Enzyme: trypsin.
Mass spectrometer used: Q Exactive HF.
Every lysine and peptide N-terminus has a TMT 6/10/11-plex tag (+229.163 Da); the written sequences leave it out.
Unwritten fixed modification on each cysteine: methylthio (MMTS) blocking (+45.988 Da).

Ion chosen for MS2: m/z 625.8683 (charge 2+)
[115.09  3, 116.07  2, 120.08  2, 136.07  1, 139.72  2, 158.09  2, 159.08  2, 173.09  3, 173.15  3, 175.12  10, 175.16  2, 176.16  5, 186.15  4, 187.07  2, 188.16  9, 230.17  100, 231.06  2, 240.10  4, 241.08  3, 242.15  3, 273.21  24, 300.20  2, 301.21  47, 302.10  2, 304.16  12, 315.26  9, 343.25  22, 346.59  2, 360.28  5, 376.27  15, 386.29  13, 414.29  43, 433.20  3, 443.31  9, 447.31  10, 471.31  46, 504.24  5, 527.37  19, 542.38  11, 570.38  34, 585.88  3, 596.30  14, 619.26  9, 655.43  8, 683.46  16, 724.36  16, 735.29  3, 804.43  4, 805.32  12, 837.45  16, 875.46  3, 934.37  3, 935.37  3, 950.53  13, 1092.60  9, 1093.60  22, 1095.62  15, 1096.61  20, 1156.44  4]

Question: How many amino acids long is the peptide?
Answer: Length: 7 residues.

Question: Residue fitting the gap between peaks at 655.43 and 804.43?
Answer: Measured gap 149.00 versus residue mass 149.00: a match to cysteine (C) with methylthio (MMTS) blocking.

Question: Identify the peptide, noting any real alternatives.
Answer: ALIQCAK
Reliability: very high

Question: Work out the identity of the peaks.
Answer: 230.17 is intact tag, 273.21 is a1, 301.21 is b1, 376.27 is y1, 386.29 is a2, 414.29 is b2, 447.31 is y2, 527.37 is b3, 596.30 is y3, 655.43 is b4, 724.36 is y4, 804.43 is b5, 837.45 is y5, 875.46 is b6, 950.53 is y6

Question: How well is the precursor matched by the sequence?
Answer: Expected m/z 625.8719; deviation -5.7 ppm.